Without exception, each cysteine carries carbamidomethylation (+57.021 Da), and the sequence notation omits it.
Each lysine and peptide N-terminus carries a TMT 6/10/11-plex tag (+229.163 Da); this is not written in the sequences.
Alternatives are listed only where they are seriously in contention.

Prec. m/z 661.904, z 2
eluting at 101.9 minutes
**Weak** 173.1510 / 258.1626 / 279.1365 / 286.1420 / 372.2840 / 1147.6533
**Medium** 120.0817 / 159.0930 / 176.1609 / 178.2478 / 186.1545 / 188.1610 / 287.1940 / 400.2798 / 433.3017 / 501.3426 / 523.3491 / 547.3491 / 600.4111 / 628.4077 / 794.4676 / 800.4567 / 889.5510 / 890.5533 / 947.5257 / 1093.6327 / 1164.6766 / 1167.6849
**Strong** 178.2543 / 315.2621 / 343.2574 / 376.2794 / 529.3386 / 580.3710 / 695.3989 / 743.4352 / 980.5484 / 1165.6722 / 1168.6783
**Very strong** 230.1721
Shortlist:
  IWVDGFK - 99%
Molecular formula: C59[13C]8H101N11[15N]2O14 | Explained intensity: 70% | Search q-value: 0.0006 | Protein match: ATP-dependent helicase/deoxyribonuclease subunit B (addB, B8FXD8)
Labelled peaks: 376.2794 -> y1, 523.3491 -> y2, 580.3710 -> y3, 695.3989 -> y4, 794.4676 -> y5, 980.5484 -> y6, 343.2574 -> b1, 529.3386 -> b2, 628.4077 -> b3, 743.4352 -> b4, 800.4567 -> b5, 947.5257 -> b6, 315.2621 -> a1, 501.3426 -> a2, 600.4111 -> a3, 120.0817 -> F immonium, 159.0930 -> W immonium, 230.1721 -> whole tag

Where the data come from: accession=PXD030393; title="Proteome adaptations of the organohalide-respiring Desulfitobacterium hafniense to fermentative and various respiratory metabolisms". The analysed material came from Desulfitobacterium hafniense DCB-2. Recorded for this sample: strain: DCB-2; material: cells; extract: OFF-Gel peptide fraction; fraction: 06. Proteins were cut into peptides with trypsin. Note that the data were acquired on Orbitrap Fusion Lumos with HCD fragmentation.